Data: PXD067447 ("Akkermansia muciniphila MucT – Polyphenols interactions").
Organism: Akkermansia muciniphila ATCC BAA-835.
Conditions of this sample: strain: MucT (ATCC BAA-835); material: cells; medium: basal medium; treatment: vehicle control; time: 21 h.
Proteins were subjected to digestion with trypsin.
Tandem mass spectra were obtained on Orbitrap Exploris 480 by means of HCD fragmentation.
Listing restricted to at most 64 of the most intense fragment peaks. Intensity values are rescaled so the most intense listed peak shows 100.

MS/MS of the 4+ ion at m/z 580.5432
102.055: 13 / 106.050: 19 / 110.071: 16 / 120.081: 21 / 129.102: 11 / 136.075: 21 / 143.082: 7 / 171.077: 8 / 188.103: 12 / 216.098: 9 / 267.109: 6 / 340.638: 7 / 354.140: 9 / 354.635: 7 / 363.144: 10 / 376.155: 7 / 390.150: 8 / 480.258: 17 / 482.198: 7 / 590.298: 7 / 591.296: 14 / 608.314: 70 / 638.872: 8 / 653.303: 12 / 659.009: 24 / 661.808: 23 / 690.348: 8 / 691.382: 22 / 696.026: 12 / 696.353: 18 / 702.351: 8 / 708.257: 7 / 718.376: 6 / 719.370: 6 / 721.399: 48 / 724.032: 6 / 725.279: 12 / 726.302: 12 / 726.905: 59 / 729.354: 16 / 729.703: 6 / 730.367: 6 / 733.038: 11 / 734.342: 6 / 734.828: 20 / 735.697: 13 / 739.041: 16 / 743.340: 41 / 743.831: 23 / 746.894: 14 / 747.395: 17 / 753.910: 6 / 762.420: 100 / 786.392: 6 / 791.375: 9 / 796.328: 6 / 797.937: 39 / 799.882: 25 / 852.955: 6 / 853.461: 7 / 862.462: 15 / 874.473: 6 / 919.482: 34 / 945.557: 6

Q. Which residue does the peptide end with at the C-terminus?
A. Serine, S.

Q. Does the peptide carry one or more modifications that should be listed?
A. No, none.

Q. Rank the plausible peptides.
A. NTEHNEAAALRDYLLQRFAS (99%)

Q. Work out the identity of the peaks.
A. E immonium = 102.055, y1 = 106.050, H immonium = 110.071, F immonium = 120.081, Y immonium = 136.075, internal AA = 143.082, a2 = 188.103, b2 = 216.098, internal EH = 267.109, b6-H2O++ = 354.140, b6-NH3++ = 354.635, b6++ = 363.144, b7-NH3++ = 390.150, y4 = 480.258, b4 = 482.198, y5-H2O = 590.298, y5 = 608.314, y17+++ = 659.009, b12++ = 661.808, y11++ = 691.382, b6-NH3 = 708.257, y6 = 721.399, b6 = 725.279, y12++ = 726.905, b13-NH3++ = 734.828, b13++ = 743.340, y13-NH3++ = 753.910, y13++ = 762.420, b14-NH3++ = 791.375, b7 = 796.328, y14++ = 797.937, b14++ = 799.882, y15-H2O++ = 853.461, y15++ = 862.462, y16++ = 919.482

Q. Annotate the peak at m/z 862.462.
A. At m/z 862.462: y15++, corresponding to the last 15 residues (EAAALRDYLLQRFAS), charge 2+.